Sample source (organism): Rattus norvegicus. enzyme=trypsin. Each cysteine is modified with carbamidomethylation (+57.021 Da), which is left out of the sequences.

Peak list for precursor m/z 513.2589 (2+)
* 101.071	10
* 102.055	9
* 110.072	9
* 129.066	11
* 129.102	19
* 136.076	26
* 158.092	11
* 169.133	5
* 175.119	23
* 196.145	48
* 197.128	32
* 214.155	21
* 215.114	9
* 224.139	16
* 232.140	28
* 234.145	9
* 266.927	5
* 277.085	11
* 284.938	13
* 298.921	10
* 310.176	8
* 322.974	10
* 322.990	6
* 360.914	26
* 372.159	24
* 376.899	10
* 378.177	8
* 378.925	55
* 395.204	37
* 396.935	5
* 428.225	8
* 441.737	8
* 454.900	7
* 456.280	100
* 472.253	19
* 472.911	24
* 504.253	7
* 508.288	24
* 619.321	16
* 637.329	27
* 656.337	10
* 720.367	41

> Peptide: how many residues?
It has 8 residues.

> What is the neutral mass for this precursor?
Multiplying (m/z − 1.00728) by 2 gives a neutral mass of 1024.503 Da.

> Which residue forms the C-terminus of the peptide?
Arginine (R)

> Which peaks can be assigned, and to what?
y(1) +R at 175.119, y(2) +G at 232.140, y(3) +Y at 395.204, y(4) +L at 508.288, y(5) +E at 637.329, y(1)-NH3 at 158.092, y(2)-NH3 at 215.114, y(3)-NH3 at 378.177, y(5)-H2O at 619.321, y(6)-CH4SO at 720.367, b(2)-H2O at 224.139, b(3)-NH3 at 372.159, a(1) at 101.071, a(2) at 214.155, precursor-H2O(2+) at 504.253, imm(E) at 102.055, imm(Y) at 136.076

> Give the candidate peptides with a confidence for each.
#1 QLM[Oxidation]ELYGR: 0.99

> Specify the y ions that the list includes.
y1, y2, y3, y4 and y5.

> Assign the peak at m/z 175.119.
Peak m/z 175.119 -> y(1): the last residue (R), charge 1+.

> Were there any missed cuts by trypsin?
The peptide contains none.

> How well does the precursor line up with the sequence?
Calculation gives m/z 513.2579, hence an error of +2.0 ppm.